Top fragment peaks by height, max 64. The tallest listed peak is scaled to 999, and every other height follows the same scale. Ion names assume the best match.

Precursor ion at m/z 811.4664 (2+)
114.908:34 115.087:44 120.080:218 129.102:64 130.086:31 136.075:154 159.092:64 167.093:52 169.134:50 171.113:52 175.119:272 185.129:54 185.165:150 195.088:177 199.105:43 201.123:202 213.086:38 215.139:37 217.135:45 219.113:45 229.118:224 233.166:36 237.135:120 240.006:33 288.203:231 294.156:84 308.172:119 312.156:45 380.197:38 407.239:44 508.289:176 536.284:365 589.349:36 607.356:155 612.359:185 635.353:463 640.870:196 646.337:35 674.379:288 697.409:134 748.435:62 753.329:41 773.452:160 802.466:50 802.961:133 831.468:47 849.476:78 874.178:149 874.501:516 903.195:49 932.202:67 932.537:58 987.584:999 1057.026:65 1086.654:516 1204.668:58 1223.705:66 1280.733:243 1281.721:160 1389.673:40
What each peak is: 987.584 y9+; 874.501 y8+; 1086.654 y10+; 635.353 b6+; 536.284 b5+; 674.379 y6+; 175.119 y1+; 1280.733 y12+; 288.203 y2+; 229.118 b2+; 201.123 a2+; 640.870 y12++; 612.359 y11++; 195.088 internal GH; 508.289 a5+; 773.452 y7+; 607.356 a6+; 697.409 y13++; 802.961 parent-NH3++; 237.135 internal HV; 308.172 internal IGH; 294.156 internal GHV; 849.476 b8+; 1223.705 y11+; 748.435 b7+; 171.113 internal IG; 167.093 internal GH-CO; 802.466 parent-H2O++; 831.468 b8-H2O+; 407.239 internal IGHV; 215.139 internal LT
First choice: DLIGHVLTVGTVELR, 99%
Chemical formula: C72H124N20O22
Cleavages seen: 10 of 14
Source protein: MOSC domain containing protein (Pden_0878, A1B0E5)
Location: 181-195
Protein's organism: Paracoccus denitrificans
Measured neutral mass: 1620.918 Da

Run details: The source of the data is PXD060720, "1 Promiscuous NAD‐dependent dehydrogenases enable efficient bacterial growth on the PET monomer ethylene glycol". organism=Paracoccus denitrificans SD1. The sample: material: cells. The sample was digested using trypsin. Data were collected with HCD fragmentation on Orbitrap Exploris 480.